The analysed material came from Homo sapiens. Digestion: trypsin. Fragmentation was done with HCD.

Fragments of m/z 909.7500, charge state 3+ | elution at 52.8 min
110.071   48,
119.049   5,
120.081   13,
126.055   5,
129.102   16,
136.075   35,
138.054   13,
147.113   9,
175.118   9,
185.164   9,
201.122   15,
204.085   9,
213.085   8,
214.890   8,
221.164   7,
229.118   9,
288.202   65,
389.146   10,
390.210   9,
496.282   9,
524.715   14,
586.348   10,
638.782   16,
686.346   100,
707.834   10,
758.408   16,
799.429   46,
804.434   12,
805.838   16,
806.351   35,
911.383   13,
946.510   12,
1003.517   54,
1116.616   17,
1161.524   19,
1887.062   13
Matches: {"YSHDFNFHIN[+0.9840]YGDLGFLGPEDLR": "leaning", "YSHDFNFHINYGDLGFLGPEDLR with an M+1 precursor": "doubtful"}
A deamidated peptide is hard to tell from a heavier isotope of the unmodified one.
Protein's organism: Homo sapiens
Precursor neutral mass: 2726.228 Da
Peaks accounted for (first sequence): y1 at 175.118; y2 at 288.202; y6 at 686.346; y7 at 799.429; y8 at 946.510; y9 at 1003.517; y10 at 1116.616; b7 at 911.383; b8^2 at 524.715; b9 at 1161.524; b10^2 at 638.782; internal IN[+0.9840]-CO at 201.122; internal IN[+0.9840] at 229.118; Imm-H at 110.071; Imm-F at 120.081; Imm-Y at 136.075